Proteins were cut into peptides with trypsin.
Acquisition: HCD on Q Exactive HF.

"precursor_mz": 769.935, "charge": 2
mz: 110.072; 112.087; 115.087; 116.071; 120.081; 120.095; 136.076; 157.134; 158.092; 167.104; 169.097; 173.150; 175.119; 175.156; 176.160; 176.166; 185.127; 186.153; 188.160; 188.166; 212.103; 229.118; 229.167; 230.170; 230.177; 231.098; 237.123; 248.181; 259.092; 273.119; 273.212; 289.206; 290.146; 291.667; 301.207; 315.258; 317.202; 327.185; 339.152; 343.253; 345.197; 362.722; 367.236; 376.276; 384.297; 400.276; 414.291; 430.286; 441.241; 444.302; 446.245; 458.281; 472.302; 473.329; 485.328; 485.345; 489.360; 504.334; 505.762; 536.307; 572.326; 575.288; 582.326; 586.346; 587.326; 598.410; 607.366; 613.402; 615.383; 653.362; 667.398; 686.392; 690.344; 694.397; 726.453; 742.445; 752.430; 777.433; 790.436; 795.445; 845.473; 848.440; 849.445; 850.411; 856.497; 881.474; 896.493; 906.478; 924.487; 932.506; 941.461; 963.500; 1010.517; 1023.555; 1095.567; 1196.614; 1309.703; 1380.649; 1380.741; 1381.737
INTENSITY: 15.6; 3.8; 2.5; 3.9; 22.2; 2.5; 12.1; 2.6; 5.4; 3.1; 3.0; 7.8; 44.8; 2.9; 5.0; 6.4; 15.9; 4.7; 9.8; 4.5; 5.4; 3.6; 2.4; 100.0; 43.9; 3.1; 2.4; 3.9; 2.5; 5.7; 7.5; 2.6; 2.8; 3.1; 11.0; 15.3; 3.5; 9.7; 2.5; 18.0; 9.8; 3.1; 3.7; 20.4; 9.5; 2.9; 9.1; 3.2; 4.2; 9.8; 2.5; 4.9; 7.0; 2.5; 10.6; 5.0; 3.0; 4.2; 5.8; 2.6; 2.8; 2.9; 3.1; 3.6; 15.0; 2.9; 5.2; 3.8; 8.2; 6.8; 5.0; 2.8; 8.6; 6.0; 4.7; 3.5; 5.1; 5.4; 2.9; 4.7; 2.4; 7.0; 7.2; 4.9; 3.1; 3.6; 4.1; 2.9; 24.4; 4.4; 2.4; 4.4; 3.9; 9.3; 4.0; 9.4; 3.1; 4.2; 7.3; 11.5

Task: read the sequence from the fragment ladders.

The neutral mass calculated from the precursor m/z 769.935 and charge 2+ is 1537.855 Da.

y ladder from the C-terminus, baseline water + proton = 19.018:
y1 175.119: +156.101 = R
y2 290.146: +115.027 = D
y 615.383: +325.237 = a gap, left open
y 845.473: +230.090 = a gap that may be E + T, or M + V (this step gives no order)
y 932.506: +87.033 = S
y 1095.567: +163.061 = Y
y 1196.614: +101.047 = T
Difference between MH+ and the last y ion: 342.25 = L/I with the terminal +229.16

b-ion ladder, read starting at the N-terminus, from a single proton (1.007):
b1 343.253: +342.246 = L/I with the terminal +229.16
b2 444.302: +101.049 = T
b3 607.366: +163.064 = Y
b4 694.397: +87.031 = S
b5 795.445: +101.048 = T
b6 924.487: +129.042 = E
b7 1023.555: +99.068 = V

Given the precursor mass, the b ion at 1023.555 and the y ion at 290.146 break bonds that are 226.17 apart: possibly L/I + L/I

The steps fix (tmt)-LTYSTEV[226.17]DR, where a mass stands for residues that they leave open. Leu and Ile weigh the same, so both are written L.

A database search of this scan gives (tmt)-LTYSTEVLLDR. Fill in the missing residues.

LL accounts for the 226.17 gap (calc. 226.168).
Peptide mass: 1537.855 Da (calculated).

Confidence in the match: confident, 99%
Interpreted peaks: 112.09 is Imm-R-NH3 | 136.08 is Imm-Y | 158.09 is y1-NH3 | 175.12 is y1 | 230.17 is whole tag | 273.12 is y2-NH3 | 290.15 is y2 | 315.26 is a1 | 343.25 is b1 | 444.30 is b2 | 607.37 is b3 | 615.38 is y5 | 694.40 is b4 | 777.43 is b5-H2O | 795.45 is b5 | 845.47 is y7 | 896.49 is a6 | 906.48 is b6-H2O | 924.49 is b6 | 932.51 is y8 | 1023.56 is b7 | 1095.57 is y9 | 1196.61 is y10